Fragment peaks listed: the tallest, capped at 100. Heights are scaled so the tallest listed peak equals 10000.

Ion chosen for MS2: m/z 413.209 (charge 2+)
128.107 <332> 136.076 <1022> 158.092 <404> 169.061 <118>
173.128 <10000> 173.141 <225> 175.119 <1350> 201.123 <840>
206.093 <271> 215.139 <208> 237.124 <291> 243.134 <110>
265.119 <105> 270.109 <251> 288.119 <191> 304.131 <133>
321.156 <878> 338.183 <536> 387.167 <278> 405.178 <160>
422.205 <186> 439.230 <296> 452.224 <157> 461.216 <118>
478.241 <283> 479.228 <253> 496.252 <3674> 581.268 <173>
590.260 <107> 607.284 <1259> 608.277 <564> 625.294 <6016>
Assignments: imm(Y) (136.076); y1-NH3 (158.092); a2 (173.128); y1 (175.119); b2 (201.123); LE-CO internal (215.139); TY-CO internal (237.124); LE internal (243.134); TY internal (265.119); EGT-H2O internal (270.109); EGT internal (288.119); y2-NH3 (321.156); y2 (338.183); y3-NH3 (422.205); y3 (439.230); y4-H2O (478.241); y4-NH3 (479.228); y4 (496.252); y5-H2O (607.284); y5 (625.294)
Top candidate: SLEGTYR, probability 0.99
PTMs: none | Formula: C35H56N10O13 | Bonds covered: 5 of 6 | Stretches of unproven order: S1-L2

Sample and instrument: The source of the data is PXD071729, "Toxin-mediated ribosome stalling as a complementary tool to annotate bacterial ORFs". Sample source (organism): Mycobacterium tuberculosis H37Rv. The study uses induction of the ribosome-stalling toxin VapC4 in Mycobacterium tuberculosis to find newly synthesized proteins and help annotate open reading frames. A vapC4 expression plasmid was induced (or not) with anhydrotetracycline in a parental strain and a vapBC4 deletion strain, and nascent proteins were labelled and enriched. Cleaved with trypsin. MS/MS acquired on Orbitrap Eclipse.